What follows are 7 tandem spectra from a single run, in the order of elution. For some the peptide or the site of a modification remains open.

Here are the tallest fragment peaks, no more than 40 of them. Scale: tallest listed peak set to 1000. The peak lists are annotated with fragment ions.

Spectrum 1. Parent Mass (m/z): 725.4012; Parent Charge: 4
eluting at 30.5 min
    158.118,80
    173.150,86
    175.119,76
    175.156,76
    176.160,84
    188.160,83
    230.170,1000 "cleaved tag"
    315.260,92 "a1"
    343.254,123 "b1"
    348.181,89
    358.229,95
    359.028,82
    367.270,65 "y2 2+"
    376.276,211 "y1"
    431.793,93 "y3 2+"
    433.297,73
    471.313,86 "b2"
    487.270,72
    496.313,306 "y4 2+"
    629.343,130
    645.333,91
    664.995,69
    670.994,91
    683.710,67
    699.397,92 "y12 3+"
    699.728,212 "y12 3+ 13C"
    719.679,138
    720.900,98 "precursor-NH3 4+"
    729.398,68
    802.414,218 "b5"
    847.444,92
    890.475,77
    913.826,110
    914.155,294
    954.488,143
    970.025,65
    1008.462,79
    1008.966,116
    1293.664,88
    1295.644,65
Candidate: (+229.16)-LQSEDSTK(+229.16)SEEVDEEK(+229.16)K(+229.16) as its M+1 isotope, probable, 90%
Chemical formula: C112[13C]16H213N25[15N]4O45
Intensity explained: 49%
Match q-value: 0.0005

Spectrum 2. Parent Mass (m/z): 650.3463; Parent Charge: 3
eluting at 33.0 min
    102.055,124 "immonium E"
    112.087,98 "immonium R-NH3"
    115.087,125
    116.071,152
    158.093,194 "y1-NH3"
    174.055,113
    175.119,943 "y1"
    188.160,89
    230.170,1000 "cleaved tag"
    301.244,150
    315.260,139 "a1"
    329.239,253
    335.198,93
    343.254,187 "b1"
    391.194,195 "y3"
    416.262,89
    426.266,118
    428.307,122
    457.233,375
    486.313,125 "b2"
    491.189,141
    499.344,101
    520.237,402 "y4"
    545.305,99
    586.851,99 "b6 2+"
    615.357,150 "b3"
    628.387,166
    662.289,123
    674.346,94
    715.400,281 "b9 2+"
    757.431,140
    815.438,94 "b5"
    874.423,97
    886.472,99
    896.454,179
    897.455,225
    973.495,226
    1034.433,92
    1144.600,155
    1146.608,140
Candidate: (+229.16)-LE(+14.02)EAEK(+229.16)AADESER, probable, 90%
Chemical formula: C76[13C]8H139N19[15N]2O31
Intensity explained: 52%
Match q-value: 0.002

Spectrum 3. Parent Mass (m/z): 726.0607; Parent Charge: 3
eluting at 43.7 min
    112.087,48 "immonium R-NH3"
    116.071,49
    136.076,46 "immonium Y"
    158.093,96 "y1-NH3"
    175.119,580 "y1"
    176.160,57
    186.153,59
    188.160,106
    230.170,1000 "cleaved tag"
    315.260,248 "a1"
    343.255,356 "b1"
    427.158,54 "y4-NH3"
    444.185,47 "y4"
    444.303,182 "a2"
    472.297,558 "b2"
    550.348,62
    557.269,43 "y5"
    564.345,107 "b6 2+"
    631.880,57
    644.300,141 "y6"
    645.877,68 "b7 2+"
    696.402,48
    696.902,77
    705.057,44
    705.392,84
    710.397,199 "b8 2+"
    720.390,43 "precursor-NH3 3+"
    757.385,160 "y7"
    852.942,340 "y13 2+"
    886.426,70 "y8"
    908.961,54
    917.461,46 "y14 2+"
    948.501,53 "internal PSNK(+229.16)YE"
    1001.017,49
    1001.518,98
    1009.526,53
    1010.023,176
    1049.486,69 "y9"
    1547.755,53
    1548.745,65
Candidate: (+229.16)-LEPSNK(+229.16)YEISIDGD(-18.01)R, possible, 45%; (+229.16)-LEPSNK(+229.16)YEISID(-18.01)GDR, possible, 45%

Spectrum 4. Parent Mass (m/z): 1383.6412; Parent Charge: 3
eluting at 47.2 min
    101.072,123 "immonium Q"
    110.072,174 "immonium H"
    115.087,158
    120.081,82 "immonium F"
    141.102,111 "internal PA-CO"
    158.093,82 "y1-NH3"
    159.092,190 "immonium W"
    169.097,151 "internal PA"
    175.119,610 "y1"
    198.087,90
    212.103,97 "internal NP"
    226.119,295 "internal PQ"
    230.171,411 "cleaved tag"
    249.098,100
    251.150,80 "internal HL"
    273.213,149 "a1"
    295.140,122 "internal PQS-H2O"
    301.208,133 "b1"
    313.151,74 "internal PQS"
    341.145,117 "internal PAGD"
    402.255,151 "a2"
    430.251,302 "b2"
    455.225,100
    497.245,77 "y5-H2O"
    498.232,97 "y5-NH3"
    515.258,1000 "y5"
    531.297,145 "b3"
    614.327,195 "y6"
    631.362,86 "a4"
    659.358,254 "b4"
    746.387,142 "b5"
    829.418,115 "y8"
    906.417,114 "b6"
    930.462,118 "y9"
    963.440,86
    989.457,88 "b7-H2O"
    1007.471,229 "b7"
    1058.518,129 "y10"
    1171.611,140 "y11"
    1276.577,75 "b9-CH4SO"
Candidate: (+229.16)-AETQSC(+57.02)TWM(+15.99)FGPQSLNPAEGSGEQHLQTSQVPAGDR as its M+2 isotope, unlikely, 30%; (+229.16)-AETQSC(+57.02)TWM(+15.99)FGPQSLN(+0.98)PAEGSGEQHLQTSQVPAGDR as its M+1 isotope, unlikely, 15%; (+229.16)-AETQSC(+57.02)TW(+15.99)MFGPQSLNPAEGSGEQHLQTSQVPAGDR as its M+2 isotope, unlikely, 15%; (+229.16)-AETQSC(+57.02)TWM(+15.99)FGPQ(+0.98)SLNPAEGSGEQHLQTSQVPAGDR as its M+1 isotope, unlikely, 10%

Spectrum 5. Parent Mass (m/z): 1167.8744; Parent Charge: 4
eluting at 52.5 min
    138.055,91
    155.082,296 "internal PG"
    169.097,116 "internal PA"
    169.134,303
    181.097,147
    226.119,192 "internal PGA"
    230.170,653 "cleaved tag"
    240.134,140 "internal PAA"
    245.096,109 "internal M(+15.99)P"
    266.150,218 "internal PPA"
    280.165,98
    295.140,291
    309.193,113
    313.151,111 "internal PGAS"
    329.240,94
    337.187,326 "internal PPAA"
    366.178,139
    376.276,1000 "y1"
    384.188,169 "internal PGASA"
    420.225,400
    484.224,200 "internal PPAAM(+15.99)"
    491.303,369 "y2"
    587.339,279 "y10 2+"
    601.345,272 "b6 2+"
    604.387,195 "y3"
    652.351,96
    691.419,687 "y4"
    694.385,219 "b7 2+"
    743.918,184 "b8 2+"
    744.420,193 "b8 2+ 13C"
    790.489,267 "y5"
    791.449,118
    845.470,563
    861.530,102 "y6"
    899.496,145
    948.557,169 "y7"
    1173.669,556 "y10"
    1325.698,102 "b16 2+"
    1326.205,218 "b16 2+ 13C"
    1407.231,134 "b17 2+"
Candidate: (+229.16)-EK(+229.16)EVQEWVFSEGEK(+229.16)QEYPPAAM(+15.99)PVPGASAVSLDK(+229.16) as its M+3 isotope, possible, 55%; (+229.16)-EK(+229.16)EVQEWVFSEGEK(+229.16)QEYP(+15.99)PAAMPVPGASAVSLDK(+229.16) as its M+3 isotope, unlikely, 10%; (+229.16)-EK(+229.16)EVQEWVFSEGEK(+229.16)QEYPP(+15.99)AAMPVPGASAVSLDK(+229.16) as its M+3 isotope, unlikely, 10%; (+229.16)-EK(+229.16)EVQEWVFSEGEK(+229.16)QEYPPAAMP(+15.99)VPGASAVSLDK(+229.16) as its M+3 isotope, unlikely, 10%

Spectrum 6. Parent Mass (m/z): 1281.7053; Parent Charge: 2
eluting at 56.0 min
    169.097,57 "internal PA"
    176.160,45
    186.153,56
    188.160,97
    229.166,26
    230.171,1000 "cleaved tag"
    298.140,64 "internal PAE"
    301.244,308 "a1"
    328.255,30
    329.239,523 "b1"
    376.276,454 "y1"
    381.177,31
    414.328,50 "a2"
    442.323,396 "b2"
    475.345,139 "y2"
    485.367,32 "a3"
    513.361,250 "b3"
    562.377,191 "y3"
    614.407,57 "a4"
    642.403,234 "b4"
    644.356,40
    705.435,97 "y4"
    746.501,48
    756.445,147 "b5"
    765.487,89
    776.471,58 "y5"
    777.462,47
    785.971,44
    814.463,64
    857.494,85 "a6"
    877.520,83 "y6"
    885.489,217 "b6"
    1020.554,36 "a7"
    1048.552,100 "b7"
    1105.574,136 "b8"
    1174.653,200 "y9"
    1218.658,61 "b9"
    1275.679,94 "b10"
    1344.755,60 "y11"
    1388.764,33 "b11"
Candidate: (+229.16)-VLAENEYGIGLPAETAE(+14.02)SVK(+229.16), probable, 90%
Chemical formula: C109[13C]8H190N24[15N]2O37
Intensity explained: 89%
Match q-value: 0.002

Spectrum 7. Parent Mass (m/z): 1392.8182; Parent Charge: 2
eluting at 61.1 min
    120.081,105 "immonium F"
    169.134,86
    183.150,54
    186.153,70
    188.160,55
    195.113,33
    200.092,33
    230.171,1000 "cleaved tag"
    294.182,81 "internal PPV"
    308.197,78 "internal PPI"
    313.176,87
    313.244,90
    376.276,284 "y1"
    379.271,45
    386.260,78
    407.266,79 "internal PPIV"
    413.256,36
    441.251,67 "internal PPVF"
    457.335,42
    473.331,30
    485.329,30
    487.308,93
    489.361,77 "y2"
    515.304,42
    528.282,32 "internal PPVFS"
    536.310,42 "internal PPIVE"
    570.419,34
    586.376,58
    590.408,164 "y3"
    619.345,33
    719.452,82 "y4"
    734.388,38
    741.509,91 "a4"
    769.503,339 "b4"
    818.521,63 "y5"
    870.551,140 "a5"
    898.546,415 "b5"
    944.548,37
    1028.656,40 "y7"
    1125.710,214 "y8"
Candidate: (+229.16)-VIVK(+100.02)EPPVFSSFPPIVETLK(+229.16), possible, 40%

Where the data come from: The sample was prepared from Mus musculus. Sample conditions: strain: C57BL/6 background; material: tibialis anterior muscle; health: mixed: healthy and Duchenne muscular dystrophy models; time: 16 weeks of age; multiplexed genotypes: wild type, mdx, mdx52 (3 mice each); fraction: IEF fraction 37. The digestion used trypsin. Instrument and fragmentation method: Q Exactive, HCD.